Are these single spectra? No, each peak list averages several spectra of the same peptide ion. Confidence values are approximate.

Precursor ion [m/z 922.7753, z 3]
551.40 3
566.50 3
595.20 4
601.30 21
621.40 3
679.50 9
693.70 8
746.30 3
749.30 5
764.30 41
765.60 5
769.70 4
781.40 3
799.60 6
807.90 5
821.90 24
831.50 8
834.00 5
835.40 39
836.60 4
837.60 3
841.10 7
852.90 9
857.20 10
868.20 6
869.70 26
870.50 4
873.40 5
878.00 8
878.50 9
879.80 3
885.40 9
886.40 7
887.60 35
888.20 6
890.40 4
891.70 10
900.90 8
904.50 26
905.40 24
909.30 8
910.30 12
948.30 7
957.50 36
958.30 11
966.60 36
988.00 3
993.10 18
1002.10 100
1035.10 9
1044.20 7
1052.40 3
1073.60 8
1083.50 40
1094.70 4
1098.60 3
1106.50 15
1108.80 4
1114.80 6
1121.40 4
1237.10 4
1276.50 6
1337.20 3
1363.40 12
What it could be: {"M[+15.9949]AQAYVTQYGM[+15.9949]SPTVGTIAYPIDTR": "probable"}
Chemical formula: C121H188N30O40S2
Monoisotopic mass: 2765.3041 Da
Bonds covered: 8 of 24
From protein: Mitochondrial inner membrane m-AAA protease component yta12 (yta12, Q9HGM3)
Taxon: Schizosaccharomyces pombe
Assignments:
551.40 3 n/a
566.50 3 n/a
595.20 4 n/a
601.30 21 y5
621.40 3 n/a
679.50 9 n/a
693.70 8 n/a
746.30 3 n/a
749.30 5 n/a
764.30 41 y6
765.60 5 n/a
769.70 4 n/a
781.40 3 n/a
799.60 6 n/a
807.90 5 n/a
821.90 24 b15-H2O²⁺
831.50 8 n/a
834.00 5 n/a
835.40 39 y7
836.60 4 y7 isotope
837.60 3 n/a
841.10 7 n/a
852.90 9 n/a
857.20 10 n/a
868.20 6 n/a
869.70 26 n/a
870.50 4 n/a
873.40 5 n/a
878.00 8 n/a
878.50 9 n/a
879.80 3 n/a
885.40 9 n/a
886.40 7 n/a
887.60 35 n/a
888.20 6 n/a
890.40 4 n/a
891.70 10 n/a
900.90 8 b17-H2O²⁺
904.50 26 n/a
905.40 24 n/a
909.30 8 b8
910.30 12 b17²⁺
948.30 7 n/a
957.50 36 b18-H2O²⁺
958.30 11 n/a
966.60 36 b18²⁺
988.00 3 n/a
993.10 18 n/a
1002.10 100 b19²⁺
1035.10 9 y19-H2O²⁺
1044.20 7 n/a
1052.40 3 n/a
1073.60 8 n/a
1083.50 40 b20²⁺
1094.70 4 n/a
1098.60 3 n/a
1106.50 15 y10
1108.80 4 n/a
1114.80 6 n/a
1121.40 4 n/a
1237.10 4 n/a
1276.50 6 b11
1337.20 3 n/a
1363.40 12 b12

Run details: Material from Schizosaccharomyces pombe was analysed. Precursors were fragmented using CID. Fragment m/z values are accurate only to about 0.5.